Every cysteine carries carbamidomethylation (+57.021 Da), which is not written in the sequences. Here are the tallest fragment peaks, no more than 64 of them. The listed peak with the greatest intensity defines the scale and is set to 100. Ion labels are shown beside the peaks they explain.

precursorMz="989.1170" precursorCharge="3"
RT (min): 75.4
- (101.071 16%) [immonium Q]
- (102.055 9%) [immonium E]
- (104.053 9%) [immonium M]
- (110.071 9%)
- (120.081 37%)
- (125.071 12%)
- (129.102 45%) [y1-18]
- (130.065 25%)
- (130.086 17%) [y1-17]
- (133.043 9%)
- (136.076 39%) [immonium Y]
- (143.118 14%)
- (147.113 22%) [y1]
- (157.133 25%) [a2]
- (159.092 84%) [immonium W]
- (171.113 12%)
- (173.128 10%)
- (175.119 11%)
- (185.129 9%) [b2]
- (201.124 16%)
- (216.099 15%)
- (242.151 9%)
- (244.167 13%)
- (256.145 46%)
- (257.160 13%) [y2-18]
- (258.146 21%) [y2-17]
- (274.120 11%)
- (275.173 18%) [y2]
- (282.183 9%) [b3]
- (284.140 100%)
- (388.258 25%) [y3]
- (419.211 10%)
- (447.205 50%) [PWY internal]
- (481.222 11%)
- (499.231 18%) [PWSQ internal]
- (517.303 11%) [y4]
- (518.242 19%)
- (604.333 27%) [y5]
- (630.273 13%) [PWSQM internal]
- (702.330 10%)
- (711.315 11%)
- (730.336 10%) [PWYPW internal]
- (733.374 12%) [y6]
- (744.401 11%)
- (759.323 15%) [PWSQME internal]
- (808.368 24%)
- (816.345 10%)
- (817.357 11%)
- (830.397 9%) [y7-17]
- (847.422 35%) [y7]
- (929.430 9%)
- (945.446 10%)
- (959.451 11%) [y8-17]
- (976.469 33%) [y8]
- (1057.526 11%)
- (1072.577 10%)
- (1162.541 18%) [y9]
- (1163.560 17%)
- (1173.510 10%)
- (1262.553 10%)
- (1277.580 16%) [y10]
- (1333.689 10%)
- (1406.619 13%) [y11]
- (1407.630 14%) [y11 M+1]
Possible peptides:
* AIPWYPWSQMEGIEDWENESELQK (secure)
Mods: none; Formula: C135H189N31O43S; Calculated monoisotopic mass: 2964.3276 Da; Explained intensity: 55%; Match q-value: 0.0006; Source protein: Zinc-alpha-2-glycoprotein (AZGP1, A0A6J2ED43); Position in protein: 68-91; Protein's organism: Zalophus californianus; Precursor neutral mass: 2964.329 Da

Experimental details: Source organism: Zalophus californianus. Recorded for this sample: material: plasma, undepleted. Protein cleavage by trypsin. Note that the instrument was Orbitrap Fusion Lumos.